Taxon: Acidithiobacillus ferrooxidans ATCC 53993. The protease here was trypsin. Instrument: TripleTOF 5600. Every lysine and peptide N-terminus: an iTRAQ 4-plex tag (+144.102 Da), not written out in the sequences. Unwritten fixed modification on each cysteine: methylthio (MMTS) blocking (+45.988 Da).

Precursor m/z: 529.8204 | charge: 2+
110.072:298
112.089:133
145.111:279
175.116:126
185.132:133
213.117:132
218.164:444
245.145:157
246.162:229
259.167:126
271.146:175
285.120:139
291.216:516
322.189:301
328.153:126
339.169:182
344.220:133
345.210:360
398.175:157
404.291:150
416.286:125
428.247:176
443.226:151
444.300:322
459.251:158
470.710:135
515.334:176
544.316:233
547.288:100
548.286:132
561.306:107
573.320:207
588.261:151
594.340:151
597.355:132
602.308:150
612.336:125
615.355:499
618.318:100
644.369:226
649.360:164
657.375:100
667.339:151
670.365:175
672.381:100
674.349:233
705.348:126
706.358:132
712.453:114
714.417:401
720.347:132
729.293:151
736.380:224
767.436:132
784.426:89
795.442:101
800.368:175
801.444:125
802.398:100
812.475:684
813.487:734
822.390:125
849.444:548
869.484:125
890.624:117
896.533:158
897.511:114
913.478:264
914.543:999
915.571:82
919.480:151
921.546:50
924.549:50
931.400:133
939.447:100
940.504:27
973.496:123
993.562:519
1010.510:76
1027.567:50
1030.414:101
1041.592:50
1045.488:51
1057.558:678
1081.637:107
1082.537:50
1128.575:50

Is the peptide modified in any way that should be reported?
No modification to report.

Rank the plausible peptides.
TVVAAQLGR, almost certain, 99%

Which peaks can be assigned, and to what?
175.12	y1
544.32	y5
615.36	y6
813.49	y8
246.16	b1
444.30	b3
515.33	b4
714.42	b6
218.16	a1

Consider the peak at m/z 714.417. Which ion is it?
m/z 714.417: b6, the first 6 residues (TVVAAQ), charge 1+.